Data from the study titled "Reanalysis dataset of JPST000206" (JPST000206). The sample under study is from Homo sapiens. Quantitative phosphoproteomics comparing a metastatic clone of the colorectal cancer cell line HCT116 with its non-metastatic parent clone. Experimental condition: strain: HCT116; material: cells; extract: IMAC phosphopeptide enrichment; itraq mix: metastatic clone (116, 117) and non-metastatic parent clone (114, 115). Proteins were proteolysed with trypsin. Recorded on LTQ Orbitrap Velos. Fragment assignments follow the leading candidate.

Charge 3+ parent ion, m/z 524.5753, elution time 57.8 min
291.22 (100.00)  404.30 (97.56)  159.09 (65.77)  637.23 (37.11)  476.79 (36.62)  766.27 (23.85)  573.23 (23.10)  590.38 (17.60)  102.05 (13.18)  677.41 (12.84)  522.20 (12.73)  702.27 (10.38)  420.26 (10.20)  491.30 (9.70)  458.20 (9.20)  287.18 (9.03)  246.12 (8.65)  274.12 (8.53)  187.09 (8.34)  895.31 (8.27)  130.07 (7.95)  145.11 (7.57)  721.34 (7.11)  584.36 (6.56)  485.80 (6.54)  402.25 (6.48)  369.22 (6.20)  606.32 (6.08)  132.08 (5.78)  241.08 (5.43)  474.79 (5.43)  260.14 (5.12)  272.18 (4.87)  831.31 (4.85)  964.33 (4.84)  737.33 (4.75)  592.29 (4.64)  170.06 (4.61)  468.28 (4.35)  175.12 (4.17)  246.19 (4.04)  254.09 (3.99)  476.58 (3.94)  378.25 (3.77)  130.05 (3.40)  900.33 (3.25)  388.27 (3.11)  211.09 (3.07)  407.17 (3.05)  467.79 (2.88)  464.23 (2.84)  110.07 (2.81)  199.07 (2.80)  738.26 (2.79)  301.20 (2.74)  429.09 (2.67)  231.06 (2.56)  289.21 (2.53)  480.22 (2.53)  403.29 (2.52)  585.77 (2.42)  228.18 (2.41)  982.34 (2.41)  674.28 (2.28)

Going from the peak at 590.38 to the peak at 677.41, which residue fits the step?
Measured gap 87.03 versus residue mass 87.03: a match to serine (S).

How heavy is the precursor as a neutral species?
First m/z − 1.00728, then × 3: 1570.704 Da.

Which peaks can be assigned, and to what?
mz,ion
291.22,y(1)+ +K(+144.10)
404.30,y(2)+ +I
590.38,y(3)+ +W
677.41,y(4)+ +S
260.14,b(1)+ +(+144.10)-D
407.17,b(2)+ +M(+15.99)
522.20,b(3)+ +D
637.23,b(4)+ +D
766.27,b(5)+ +E
895.31,b(6)+ +E
982.34,b(7)+ +S
287.18,y(3)-NH3++
458.20,b(3)-CH4SO+
573.23,b(4)-CH4SO+
702.27,b(5)-CH4SO+
831.31,b(6)-CH4SO+
964.33,b(7)-H2O+
231.06,int. DD
246.12,int. SW-CO
274.12,int. SW
102.05,immonium E
159.09,immonium W
145.11,tag ion

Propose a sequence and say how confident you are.
(+144.10)-DM(+15.99)DDEESWIK(+144.10)
Est. probability: 0.99

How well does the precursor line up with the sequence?
Theoretical m/z = 524.5761, thus error = -1.5 ppm.

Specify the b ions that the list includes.
b1, b2, b3, b4, b5, b6 and b7.

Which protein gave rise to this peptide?
Spectrin alpha chain, non-erythrocytic 1 (SPTAN1, Q13813), residues 1772 to 1781.